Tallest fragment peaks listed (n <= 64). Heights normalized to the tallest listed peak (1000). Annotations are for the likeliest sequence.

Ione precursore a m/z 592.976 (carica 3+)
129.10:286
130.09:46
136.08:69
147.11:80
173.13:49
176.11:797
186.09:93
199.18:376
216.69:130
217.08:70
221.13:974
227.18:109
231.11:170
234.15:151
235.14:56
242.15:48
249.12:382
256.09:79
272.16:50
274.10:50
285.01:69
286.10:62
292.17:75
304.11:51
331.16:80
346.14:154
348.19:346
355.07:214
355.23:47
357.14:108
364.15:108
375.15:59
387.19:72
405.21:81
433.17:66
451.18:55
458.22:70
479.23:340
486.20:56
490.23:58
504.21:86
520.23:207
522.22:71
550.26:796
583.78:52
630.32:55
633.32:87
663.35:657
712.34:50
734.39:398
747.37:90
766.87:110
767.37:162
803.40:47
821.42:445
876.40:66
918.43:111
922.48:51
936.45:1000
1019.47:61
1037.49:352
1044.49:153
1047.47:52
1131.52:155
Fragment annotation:
147.11  y1
405.21  y4
520.23  y5
633.32  y6
747.37  y7
876.40  y8
1044.49  y10
1131.52  y11
630.32  y12++
227.18  b2
355.23  b3
129.10  y1-H2O
130.09  y1-NH3
766.87  y14-H2O++
767.37  y14-NH3++
199.18  a2
136.08  Y immonium
Ranked matches:
1. LLQYKSPAENIDNSGK, 99%
Modifications: none | Theoretical neutral mass: 1775.9054 Da | Cleavages seen: 11 of 15 | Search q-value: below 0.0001 | Organism: Mus musculus | Stretches of unproven order: P7-A8, N13-G15
Another precursor seems to contribute: FTDSAIAMNSK, charge 2, m/z 592.78; its peaks: y2 234.15, b2 249.12, y3 348.19, b3 364.15, b4 451.18, y4 479.23, b5 522.22, y5 550.26, y6 663.35, y7 734.39, y8 821.42, y9 936.45, y10 1037.49

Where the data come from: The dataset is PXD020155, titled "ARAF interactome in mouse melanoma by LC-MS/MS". The biological source of the sample is Mus musculus. NP40 lysis; anti-ARAF immunoprecipitation with protein-A magnetic beads; on-bead trypsin/LysC digestion; C18 StageTip desalting; nanoLC on a 50 cm C18 column; Q Exactive HF-X, data-dependent top-20 HCD, label-free. Experimental condition: strain: NRAS-mutated mouse melanoma cells; material: cultured melanoma cells; medium: HAM F-12 with 10% fetal bovine serum; extract: anti-ARAF immunoprecipitation, on-bead tryptic digest. The proteins were cleaved with trypsin. Peptides were fragmented with HCD and the spectra were recorded on Q Exactive HF-X.